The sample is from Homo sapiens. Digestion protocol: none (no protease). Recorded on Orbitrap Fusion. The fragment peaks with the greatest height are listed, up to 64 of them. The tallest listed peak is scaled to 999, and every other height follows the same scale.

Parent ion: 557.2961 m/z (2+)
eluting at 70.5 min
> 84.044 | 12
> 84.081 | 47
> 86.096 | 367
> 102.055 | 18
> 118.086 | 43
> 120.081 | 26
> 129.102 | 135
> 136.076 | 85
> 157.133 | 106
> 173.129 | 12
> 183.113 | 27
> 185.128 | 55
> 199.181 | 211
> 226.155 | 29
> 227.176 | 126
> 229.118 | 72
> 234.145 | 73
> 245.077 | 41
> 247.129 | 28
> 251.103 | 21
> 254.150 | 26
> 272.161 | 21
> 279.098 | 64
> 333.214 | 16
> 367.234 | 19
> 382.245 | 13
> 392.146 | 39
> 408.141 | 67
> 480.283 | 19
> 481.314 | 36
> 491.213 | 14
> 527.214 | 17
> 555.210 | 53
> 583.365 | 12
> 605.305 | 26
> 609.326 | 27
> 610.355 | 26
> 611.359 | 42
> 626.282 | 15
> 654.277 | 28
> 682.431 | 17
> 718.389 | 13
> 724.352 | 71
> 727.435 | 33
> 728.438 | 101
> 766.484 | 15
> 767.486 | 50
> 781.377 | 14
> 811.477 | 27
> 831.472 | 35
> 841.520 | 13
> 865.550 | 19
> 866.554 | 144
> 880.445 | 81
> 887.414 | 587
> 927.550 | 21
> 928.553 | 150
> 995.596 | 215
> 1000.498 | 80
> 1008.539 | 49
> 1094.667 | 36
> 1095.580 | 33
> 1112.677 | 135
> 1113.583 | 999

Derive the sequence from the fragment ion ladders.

The neutral mass calculated from the precursor m/z 557.2961 and charge 2+ is 1112.578 Da.

y-ion ladder, read starting at the C-terminus, from H2O plus a proton (19.018):
y2 234.145: +215.127 = a gap that could be K + S
y3 333.214: +99.069 = V
y4 480.283: +147.069 = F
y5 609.326: +129.043 = E
y6 724.352: +115.026 = D
y7 887.414: +163.062 = Y
y8 1000.498: +113.084 = L/I
Difference between MH+ and the last y ion: 113.09 = L/I

The b ions, taken from the N-terminus, build up from a proton (1.007):
b2 227.176: +226.169 = possibly L/I + L/I
b? 781.377: +554.201 = an unresolved gap
b? 880.445: +99.068 = V
b? 1008.539: +128.094 = K
The last b ion falls 87.04 short of MH+ minus water, which corresponds to S

Match: LLYDEFVKS, calculated mass 1112.575 Da. Telling L from I takes more than these masses.

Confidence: confident, 99%
Fragment matches: immonium E-H2O 84.044; immonium K-NH3 84.081; immonium L/I 86.096; immonium E 102.055; immonium F 120.081; immonium Y 136.076; a2 199.181; b2 227.176; y2 234.145; y3 333.214; int DEF 392.146; int YDE 408.141; y4 480.283; int DEFV 491.213; int YDEF 555.210; y5 609.326; y6 724.352; b6 781.377; b7 880.445; y7 887.414; y8 1000.498; b8 1008.539; precursor 1113.583
Likely co-fragmented peptide: AISLPKGVVEV, 2+, precursor 556.34. Ions: y1 118.086; b2 185.128; y2 247.129; b3 272.161; y7 727.435; b8 766.484; b9 865.550; y9 927.550